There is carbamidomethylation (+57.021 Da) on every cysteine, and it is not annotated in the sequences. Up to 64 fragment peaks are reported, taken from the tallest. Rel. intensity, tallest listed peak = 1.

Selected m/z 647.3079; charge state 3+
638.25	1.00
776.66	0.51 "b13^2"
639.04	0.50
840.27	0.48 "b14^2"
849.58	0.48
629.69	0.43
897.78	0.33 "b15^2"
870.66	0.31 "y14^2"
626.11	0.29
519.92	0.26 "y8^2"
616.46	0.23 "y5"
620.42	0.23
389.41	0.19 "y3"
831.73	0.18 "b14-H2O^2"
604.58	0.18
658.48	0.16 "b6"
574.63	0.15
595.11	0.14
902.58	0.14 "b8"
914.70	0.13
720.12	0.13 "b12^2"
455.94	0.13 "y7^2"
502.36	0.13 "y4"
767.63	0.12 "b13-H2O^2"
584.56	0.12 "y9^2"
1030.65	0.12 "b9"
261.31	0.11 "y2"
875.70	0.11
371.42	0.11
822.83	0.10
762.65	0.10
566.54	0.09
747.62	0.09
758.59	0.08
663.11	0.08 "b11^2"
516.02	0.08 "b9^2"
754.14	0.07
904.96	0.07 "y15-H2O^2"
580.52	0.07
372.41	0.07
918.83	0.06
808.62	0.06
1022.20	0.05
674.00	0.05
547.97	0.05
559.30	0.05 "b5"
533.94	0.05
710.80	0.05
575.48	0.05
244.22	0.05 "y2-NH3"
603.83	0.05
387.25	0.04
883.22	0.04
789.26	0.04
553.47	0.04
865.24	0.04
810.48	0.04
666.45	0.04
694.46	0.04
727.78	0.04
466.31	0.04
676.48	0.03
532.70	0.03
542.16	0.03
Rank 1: LSTKEVDEQM[+15.9949]M[+15.9949]NIQNK
Reliability: 99%
Modifications: oxidation on M10 and oxidation on M11 | Chemical formula: C78H134N22O31S2 | Monoisotopic mass: 1938.9027 Da | Error: -0.4 ppm | Matched intensity: 42% | Bonds covered: 11 of 15 | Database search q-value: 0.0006 | Precursor neutral mass: 1938.902 Da | Residues the ladder does not order: L1-S2, T3-E5

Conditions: The material is from Arabidopsis thaliana. Recorded for this sample: material: cell suspension culture; strain: PSB-D. Digestion enzyme: trypsin. Mass spectrometer used: LTQ Orbitrap Velos. Expect fragment mass errors of up to 0.5 m/z.